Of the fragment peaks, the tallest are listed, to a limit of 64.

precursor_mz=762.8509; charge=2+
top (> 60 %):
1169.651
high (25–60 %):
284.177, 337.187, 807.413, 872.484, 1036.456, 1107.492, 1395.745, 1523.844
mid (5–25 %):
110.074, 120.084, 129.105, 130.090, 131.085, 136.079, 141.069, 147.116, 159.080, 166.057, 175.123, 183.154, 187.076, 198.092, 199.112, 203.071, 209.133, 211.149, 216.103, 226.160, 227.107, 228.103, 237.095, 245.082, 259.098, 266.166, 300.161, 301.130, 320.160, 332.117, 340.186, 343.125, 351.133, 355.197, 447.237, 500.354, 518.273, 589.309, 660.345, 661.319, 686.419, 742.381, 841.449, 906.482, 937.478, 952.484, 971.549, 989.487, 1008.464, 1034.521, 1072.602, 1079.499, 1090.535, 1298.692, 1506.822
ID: GTSDEEVFAAAYHK, high
PTMs: none
Error: -1.3 ppm
Share of listed intensity explained: 13%
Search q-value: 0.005
Order not shown by the fragments: G1-E6, Y12-K14
Ions assigned:
| m/z | ion |
|---|---|
| 447.237 | y3 |
| 518.273 | y4 |
| 589.309 | y5 |
| 660.345 | y6 |
| 807.413 | y7 |
| 906.482 | y8 |
| 343.125 | b4-H2O |
| 110.074 | imm. H |

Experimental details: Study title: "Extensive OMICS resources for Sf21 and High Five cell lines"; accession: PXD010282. Species listed for the study: Spodoptera frugiperda and Trichoplusia ni. Protease: trypsin. These are deconvoluted peaks, so an ion of higher charge, the precursor included, can appear at its 1+ m/z.